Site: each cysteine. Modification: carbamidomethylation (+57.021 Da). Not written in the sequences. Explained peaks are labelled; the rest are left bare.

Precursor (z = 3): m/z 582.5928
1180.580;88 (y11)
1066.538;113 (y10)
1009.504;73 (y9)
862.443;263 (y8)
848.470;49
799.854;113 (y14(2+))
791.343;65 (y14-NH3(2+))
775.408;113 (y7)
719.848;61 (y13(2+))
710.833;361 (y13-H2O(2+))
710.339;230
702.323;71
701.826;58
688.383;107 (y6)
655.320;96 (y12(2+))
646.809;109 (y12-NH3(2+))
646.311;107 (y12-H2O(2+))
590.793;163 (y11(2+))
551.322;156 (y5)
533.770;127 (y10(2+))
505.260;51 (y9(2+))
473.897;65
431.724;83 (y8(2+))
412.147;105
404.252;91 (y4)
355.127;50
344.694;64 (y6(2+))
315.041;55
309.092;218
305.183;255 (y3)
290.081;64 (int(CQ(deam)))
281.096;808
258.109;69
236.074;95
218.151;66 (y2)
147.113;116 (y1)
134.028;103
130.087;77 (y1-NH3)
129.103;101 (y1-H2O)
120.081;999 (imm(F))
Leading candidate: FCQ(deam)ENGFSSHFVSAK (prob. 98%)
Modifications: deamidation on Q3
Calculated monoisotopic mass: 1744.7515 Da
Mass error: +2.9 ppm
Share of listed intensity explained: 67%
Cleavages seen: 14 of 14
Source protein: Ras-related protein Rab-28 (RAB28, P51157)
Protein's organism: Homo sapiens
Observed mass: 1744.757 Da

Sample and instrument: The sample was taken from Homo sapiens. enzyme=trypsin. Fragmentation technique: HCD.